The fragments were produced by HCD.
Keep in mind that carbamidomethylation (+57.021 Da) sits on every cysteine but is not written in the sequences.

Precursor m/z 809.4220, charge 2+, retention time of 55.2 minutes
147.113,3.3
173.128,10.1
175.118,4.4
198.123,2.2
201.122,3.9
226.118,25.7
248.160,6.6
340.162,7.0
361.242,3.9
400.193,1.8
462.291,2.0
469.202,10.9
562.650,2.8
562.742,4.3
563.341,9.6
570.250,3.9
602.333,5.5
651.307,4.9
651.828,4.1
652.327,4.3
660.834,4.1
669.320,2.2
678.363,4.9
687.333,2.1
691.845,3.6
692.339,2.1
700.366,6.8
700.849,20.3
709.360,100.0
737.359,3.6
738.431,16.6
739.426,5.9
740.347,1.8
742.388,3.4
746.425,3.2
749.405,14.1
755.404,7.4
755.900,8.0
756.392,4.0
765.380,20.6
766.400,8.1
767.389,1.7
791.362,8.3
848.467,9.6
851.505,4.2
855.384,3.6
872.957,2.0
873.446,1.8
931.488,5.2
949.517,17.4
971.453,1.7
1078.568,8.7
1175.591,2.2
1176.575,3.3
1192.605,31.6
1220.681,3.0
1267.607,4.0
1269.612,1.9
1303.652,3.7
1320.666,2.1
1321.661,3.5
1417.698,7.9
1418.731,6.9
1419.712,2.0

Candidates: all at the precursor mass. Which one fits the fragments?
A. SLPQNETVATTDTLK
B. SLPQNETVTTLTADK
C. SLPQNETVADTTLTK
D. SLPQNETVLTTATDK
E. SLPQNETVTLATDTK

Candidate C, SLPQNETVADTTLTK. The b and y ion matches total 14 for A, 12 for B, 17 for C, 12 for D and 13 for E.

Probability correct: 99%
Matched peaks: y1 at 147.113, a2 at 173.128, int. PQ-CO at 198.123, b2 at 201.122, int. PQ at 226.118, y2 at 248.160, int. PQN at 340.162, y3 at 361.242, y4 at 462.291, int. PQNE at 469.202, y5 at 563.341, int. PQNET at 570.250, b6-H2O at 651.307, y12-H2O++ at 651.828, y12-NH3++ at 652.327, y12++ at 660.834, b6 at 669.320, y6 at 678.363, y13-H2O++ at 700.366, y13-NH3++ at 700.849, y13++ at 709.360, y7 at 749.405, y8 at 848.467, y9 at 949.517, y10 at 1078.568, y11-NH3 at 1175.591, y11 at 1192.605, y12-NH3 at 1303.652, y12 at 1320.666, y13 at 1417.698